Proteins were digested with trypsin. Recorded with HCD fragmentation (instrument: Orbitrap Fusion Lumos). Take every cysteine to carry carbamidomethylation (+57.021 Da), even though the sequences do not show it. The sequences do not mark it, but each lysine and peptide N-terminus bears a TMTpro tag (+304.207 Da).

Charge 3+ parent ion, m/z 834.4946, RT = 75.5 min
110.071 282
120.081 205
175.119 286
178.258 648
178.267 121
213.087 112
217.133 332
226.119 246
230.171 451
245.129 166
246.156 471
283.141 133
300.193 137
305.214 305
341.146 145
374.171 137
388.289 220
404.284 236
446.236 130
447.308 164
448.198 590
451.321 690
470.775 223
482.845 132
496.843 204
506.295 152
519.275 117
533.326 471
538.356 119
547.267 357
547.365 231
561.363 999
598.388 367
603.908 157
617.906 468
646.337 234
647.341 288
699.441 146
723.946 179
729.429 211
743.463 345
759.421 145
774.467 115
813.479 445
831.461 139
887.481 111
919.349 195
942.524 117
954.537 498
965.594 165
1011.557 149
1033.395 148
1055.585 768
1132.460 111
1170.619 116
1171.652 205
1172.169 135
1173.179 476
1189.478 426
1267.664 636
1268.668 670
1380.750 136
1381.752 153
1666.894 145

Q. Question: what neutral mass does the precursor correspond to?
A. Mass (neutral) 2500.462 Da, computed as (m/z − 1.00728) × 3.

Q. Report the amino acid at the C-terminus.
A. Arginine, written R.

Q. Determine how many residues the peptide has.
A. Length: 18 residues.

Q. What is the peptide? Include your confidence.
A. VKGVELPDTPQGLIAEAR (confident, 99%)

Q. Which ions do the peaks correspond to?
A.
175.12 → y1
246.16 → y2
446.24 → y4
729.43 → y7
954.54 → y9
1055.59 → y10
1170.62 → y11
1267.66 → y12
1380.75 → y13
404.28 → b1
447.31 → b3(2+)
496.84 → b4(2+)
561.36 → b5(2+)
617.91 → b6(2+)
723.95 → b8(2+)
774.47 → b9(2+)
283.14 → internal-PQG
305.21 → intact tag
1268.67 → y12 iso1
1381.75 → y13 iso1

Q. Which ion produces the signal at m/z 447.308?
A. m/z 447.308 corresponds to b3(2+), i.e. the first 3 residues (VKG), charge 2+.

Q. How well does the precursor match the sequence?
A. Error in ppm: +4.4 (calculated m/z 834.4909).